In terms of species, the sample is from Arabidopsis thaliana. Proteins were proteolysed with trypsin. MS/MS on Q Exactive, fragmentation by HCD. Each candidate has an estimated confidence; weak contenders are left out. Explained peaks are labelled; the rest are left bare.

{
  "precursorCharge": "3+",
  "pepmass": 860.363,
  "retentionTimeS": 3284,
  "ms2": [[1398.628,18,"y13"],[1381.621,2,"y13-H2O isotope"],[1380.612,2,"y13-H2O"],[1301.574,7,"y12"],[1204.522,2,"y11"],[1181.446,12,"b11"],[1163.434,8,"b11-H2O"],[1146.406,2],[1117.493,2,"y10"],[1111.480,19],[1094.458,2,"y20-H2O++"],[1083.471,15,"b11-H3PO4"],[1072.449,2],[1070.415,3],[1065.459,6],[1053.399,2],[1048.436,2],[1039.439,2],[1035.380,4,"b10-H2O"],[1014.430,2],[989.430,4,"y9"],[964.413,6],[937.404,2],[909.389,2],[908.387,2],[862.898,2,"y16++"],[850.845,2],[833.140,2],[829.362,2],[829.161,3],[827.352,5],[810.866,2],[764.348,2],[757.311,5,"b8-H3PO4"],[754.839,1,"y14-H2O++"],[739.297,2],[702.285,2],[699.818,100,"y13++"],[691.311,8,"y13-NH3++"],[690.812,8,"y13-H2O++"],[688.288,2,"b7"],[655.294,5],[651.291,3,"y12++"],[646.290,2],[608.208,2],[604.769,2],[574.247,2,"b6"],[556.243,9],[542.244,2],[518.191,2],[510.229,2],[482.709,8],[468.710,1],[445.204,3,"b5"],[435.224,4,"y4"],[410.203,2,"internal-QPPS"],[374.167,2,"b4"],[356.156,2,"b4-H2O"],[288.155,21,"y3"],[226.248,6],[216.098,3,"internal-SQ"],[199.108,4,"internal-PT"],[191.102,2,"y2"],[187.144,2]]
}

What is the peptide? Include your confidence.
1. SASQAENS(+79.97)PTQPPSQSNTDHFPTA, firm, 99%

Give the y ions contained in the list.
y2, y3, y4, y9, y10, y11, y12, y13 and y16.

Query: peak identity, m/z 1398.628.
The signal at m/z 1398.628 is annotated y13: the last 13 residues (PPSQSNTDHFPTA), charge 1+.

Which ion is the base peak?
The ion at m/z 699.818 is y13++, corresponding to the last 13 residues (PPSQSNTDHFPTA), charge 2+.

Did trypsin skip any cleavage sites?
There are none.